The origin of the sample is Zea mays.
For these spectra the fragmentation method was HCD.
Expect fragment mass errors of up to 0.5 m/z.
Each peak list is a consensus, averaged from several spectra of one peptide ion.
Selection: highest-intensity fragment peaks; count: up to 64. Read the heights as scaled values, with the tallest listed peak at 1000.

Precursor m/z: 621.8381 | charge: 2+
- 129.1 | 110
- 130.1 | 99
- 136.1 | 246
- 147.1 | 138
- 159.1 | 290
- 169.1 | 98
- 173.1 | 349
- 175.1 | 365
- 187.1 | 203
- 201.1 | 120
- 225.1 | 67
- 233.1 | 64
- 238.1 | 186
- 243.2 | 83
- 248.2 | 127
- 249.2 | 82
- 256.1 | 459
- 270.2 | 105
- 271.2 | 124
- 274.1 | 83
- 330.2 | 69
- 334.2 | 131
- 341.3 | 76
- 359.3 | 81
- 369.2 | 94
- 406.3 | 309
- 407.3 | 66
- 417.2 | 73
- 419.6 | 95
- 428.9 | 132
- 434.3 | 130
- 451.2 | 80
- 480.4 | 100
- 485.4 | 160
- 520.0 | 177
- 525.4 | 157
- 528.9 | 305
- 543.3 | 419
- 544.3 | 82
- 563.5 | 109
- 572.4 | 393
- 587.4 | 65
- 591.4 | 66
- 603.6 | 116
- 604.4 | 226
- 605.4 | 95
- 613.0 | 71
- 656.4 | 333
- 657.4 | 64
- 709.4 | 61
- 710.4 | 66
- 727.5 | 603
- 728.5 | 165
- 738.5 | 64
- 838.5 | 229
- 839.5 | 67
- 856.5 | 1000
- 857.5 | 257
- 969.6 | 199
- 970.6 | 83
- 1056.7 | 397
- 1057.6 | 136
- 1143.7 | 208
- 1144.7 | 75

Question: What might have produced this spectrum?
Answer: VSSIEALHSATK, very strong

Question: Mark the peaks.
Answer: 147.1: y1, 248.2: y2, 406.3: y4, 543.3: y5, 656.4: y6, 727.5: y7, 856.5: y8, 428.9: y8²⁺, 969.6: y9, 485.4: y9²⁺, 1056.7: y10, 528.9: y10²⁺, 1143.7: y11, 572.4: y11²⁺, 187.1: b2, 274.1: b3, 587.4: b6, 129.1: y1-H2O, 525.4: y5-H2O, 709.4: y7-H2O, 710.4: y7-NH3, 838.5: y8-H2O, 520.0: y10-H2O²⁺, 563.5: y11-H2O²⁺, 169.1: b2-H2O, 256.1: b3-H2O, 369.2: b4-H2O, 159.1: a2, 359.3: a4, 613.0: precursor-H2O²⁺, 407.3: y4 isotope, 544.3: y5 isotope, 657.4: y6 isotope, 728.5: y7 isotope, 857.5: y8 isotope, 970.6: y9 isotope, 1057.6: y10 isotope, 1144.7: y11 isotope

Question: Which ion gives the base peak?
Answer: m/z 856.5, ion y8, the last 8 residues (EALHSATK), charge 1+.

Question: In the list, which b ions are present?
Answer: b2, b3 and b6.